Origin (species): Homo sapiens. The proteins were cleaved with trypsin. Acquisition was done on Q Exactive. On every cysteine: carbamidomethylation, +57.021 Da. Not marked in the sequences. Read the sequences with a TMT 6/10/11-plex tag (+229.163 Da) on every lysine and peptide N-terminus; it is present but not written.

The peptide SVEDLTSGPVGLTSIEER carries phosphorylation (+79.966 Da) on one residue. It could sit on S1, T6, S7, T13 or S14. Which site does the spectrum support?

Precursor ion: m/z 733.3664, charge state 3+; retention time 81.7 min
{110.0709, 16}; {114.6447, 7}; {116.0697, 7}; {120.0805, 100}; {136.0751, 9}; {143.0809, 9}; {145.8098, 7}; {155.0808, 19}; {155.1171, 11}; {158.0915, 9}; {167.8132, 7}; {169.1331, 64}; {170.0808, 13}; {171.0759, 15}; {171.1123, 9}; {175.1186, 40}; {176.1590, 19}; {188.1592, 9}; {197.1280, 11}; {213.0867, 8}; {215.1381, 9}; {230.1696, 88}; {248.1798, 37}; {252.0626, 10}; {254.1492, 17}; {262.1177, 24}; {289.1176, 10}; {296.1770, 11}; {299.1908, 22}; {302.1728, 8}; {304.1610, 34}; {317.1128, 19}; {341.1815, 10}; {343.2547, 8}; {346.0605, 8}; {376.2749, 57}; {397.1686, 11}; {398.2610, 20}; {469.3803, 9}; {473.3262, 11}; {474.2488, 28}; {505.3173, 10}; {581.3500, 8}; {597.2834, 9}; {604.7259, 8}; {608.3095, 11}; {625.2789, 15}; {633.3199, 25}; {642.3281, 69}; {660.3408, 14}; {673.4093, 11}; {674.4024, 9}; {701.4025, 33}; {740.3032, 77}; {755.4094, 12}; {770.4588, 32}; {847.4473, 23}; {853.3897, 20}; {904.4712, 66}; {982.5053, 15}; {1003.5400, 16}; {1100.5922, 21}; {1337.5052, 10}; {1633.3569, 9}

Modification at S1 explains b3 at 625.2789, b4 at 740.3032 and b5 at 853.3897; modification at T6 does not. Evidence: b3 at 625.2789, b4 at 740.3032 and b5 at 853.3897. Fits S1. Does not fit S7. A fit to b4 at 740.3032, y7 at 847.4473 and y8 at 904.4712 is obtained with S1 and not with T13. The modification is placed on S1, which gives S(+79.97)VEDLTSGPVGLTSIEER.

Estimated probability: 99%
Fragment matches:
158.0915  y1-NH3
175.1186  y1
230.1696  intact tag
254.1492  internal GPV
302.1728  internal LTS
304.1610  y2
341.1815  internal SGPV
397.1686  b1
398.2610  b2-H3PO4
597.2834  a3
625.2789  b3
633.3199  y5
642.3281  b4-H3PO4
740.3032  b4
755.4094  b5-H3PO4
847.4473  y7
853.3897  b5
904.4712  y8
1003.5400  y9
1100.5922  y10